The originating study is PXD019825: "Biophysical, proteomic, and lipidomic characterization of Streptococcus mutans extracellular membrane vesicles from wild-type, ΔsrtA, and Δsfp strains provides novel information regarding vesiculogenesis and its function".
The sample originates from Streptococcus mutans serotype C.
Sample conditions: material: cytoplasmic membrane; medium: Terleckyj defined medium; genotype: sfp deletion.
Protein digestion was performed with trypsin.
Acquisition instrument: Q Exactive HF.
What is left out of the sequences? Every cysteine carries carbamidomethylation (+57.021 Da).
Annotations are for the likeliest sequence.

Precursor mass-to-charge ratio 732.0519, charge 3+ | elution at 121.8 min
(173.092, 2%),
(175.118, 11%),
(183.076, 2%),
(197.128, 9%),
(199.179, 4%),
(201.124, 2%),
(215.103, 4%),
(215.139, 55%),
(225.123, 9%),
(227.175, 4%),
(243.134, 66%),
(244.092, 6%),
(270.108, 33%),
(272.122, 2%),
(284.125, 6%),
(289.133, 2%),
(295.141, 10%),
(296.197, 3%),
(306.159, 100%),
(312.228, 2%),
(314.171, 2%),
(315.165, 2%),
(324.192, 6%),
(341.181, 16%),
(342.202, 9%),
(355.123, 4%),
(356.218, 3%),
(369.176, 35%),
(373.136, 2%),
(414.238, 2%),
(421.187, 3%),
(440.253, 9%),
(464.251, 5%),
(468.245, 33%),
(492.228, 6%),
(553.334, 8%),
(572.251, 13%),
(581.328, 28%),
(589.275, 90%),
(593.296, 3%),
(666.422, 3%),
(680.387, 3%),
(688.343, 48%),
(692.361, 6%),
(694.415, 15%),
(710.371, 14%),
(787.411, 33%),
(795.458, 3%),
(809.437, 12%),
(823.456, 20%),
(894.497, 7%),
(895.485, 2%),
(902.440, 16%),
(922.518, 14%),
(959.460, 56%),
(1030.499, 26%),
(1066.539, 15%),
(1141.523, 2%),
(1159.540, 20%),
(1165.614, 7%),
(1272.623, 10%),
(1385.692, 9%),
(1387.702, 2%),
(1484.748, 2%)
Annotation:
y1 +R	175.118
y2 +M	306.159
y3 +D	421.187
y4 +A	492.228
y5 +P	589.275
y5++	295.141
y6 +V	688.343
y7 +V	787.411
y8 +D	902.440
y9 +G	959.460
y10 +A	1030.499
y11 +E	1159.540
y12 +L	1272.623
b2 +EL	243.134
b3 +V	342.202
b7	710.371
b8 +V	809.437
b9 +L	922.518
y2-NH3	289.133
y5-NH3	572.251
y11-H2O	1141.523
b2-H2O	225.123
b3-H2O	324.192
b6-H2O	593.296
b7-H2O	692.361
a2	215.139
internal-VP	197.128
internal-LL-CO	199.179
internal-DV	215.103
internal-LL	227.175
internal-AGD	244.092
internal-PGD	270.108
internal-GDV	272.122
internal-PAD	284.125
internal-VVP	296.197
internal-VVL	312.228
internal-DVV	314.171
internal-LLE	356.218
internal-VPGD	369.176
internal-EAGD	373.136
internal-PGDVV	468.245
internal-PGDVVL	581.328
Proposed peptide: ELVPGDVVLLEAGDVVPADMR
Match probability: 99%
Alternatives: none
Mods: none
Molecular formula: C96H160N24O32S
Intensity explained: 85%
Bond coverage: 16 of 20
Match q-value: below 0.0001
Observed mass: 2193.134 Da
Order taken from the database: E1-L2, P4-V7